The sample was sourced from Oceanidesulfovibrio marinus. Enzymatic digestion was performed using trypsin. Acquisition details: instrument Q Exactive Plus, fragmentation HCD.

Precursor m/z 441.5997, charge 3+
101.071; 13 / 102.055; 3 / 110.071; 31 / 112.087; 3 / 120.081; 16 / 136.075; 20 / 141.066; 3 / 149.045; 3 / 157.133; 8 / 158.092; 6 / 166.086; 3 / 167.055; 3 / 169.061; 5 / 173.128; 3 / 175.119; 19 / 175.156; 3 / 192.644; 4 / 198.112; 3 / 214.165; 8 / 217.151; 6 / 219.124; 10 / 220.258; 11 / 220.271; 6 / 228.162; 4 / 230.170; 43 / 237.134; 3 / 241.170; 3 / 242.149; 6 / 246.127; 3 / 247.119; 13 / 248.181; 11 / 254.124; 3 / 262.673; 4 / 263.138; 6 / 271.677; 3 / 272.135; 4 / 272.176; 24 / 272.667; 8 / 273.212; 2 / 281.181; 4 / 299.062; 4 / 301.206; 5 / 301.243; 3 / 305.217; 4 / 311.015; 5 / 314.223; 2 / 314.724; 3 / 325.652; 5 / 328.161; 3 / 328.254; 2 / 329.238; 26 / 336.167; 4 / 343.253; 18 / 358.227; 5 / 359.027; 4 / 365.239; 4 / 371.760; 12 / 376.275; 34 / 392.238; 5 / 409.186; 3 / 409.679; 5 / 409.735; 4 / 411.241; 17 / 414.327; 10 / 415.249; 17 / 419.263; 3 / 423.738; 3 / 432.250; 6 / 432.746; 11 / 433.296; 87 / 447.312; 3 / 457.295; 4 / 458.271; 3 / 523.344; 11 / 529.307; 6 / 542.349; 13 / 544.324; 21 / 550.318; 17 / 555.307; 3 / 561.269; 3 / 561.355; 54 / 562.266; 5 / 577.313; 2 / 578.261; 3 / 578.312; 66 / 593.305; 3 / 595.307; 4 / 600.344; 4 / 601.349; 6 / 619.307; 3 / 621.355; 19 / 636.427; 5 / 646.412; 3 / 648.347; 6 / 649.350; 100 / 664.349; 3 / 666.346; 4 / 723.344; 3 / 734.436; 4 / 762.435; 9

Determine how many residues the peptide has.
It has 9 residues.

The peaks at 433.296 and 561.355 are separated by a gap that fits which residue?
They sit 128.059 apart, and that matches glutamine (Q) (residue mass 128.059).

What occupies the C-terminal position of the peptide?
Lysine, K.

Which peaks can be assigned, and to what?
376.275 [y1], 433.296 [y2], 217.151 [y2²⁺], 561.355 [y3], 281.181 [y3²⁺], 301.206 [b1], 358.227 [b2], 415.249 [b3], 578.312 [b4], 649.350 [b5], 762.435 [b6], 544.324 [y3-NH3], 272.667 [y3-NH3²⁺], 273.212 [a1], 550.318 [a4], 621.355 [a5], 734.436 [a6], 242.149 [int(IQ)], 101.071 [imm(Q)], 136.075 [imm(Y)], 230.170 [tag ion]

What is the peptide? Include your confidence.
1) (+229.16)-AGGYAIQGK(+229.16), probability 99%